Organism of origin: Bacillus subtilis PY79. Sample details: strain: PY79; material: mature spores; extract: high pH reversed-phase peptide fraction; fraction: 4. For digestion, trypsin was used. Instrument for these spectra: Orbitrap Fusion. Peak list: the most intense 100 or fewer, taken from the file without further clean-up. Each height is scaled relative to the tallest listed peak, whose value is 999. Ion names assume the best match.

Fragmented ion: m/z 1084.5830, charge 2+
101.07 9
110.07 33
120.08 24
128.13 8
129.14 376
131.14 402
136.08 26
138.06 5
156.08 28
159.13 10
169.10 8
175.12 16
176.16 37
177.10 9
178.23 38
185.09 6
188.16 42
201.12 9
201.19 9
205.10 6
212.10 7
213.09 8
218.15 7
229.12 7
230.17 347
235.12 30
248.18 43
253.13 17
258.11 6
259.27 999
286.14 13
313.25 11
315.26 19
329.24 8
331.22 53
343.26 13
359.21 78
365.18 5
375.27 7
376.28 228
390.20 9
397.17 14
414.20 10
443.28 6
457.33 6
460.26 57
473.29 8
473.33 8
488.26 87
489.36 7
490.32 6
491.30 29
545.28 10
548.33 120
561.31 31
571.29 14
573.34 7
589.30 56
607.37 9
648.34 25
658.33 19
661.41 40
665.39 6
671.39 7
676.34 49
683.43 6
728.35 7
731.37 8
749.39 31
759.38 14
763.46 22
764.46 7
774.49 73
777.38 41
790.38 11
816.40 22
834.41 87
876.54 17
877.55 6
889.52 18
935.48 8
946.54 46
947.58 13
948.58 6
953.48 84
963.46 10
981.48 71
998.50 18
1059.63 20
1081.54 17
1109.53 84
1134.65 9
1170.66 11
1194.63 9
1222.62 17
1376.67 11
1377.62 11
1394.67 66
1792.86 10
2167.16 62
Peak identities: 376.28 is y(1) +K(tmt); 491.30 is y(2) +D; 548.33 is y(3) +G; 661.41 is y(4) +I; 774.49 is y(5) +L; 889.52 is y(6) +D; 946.54 is y(7) +G; 1059.63 is y(8) +L; 359.21 is b(1) +(tmt)-E; 488.26 is b(2) +E; 589.30 is b(3) +T; 676.34 is b(4) +S; 777.38 is b(5) +T; 834.41 is b(6) +G; 981.48 is b(7) +F; 1109.53 is b(8) +Q; 1222.62 is b(9) +L; 1394.67 is b(11) +GD; 473.29 is y(2)-H2O; 1170.66 is y(9)-NH3; 571.29 is b(3)-H2O; 658.33 is b(4)-H2O; 759.38 is b(5)-H2O; 816.40 is b(6)-H2O; 963.46 is b(7)-H2O; 331.22 is a(1); 460.26 is a(2); 561.31 is a(3); 648.34 is a(4); 749.39 is a(5); 953.48 is a(7); 1081.54 is a(8); 1194.63 is a(9); 177.10 is int(GF-CO); 201.12 is int(DL-CO); 205.10 is int(GF); 229.12 is int(DL); 286.14 is int(LGD); 414.20 is int(QLGD); 101.07 is Q immonium; 120.08 is F immonium; 230.17 is cleaved tag; 128.13 is reporter ion; 129.14 is reporter ion; 131.14 is reporter ion
Rank 1: (tmt)-EETSTGFQLGDLIGDK(tmt)
Est. probability: 99%
Other possibilities: none in contention
Modifications: a TMT 6/10/11-plex tag on the N-terminus and a TMT 6/10/11-plex tag on K16
Theoretical neutral mass: 2167.1414 Da
Mass error: +4.6 ppm
Bonds covered: 15 of 15
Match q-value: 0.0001
Protein's organism: Bacillus subtilis
Precursor neutral mass: 2167.151 Da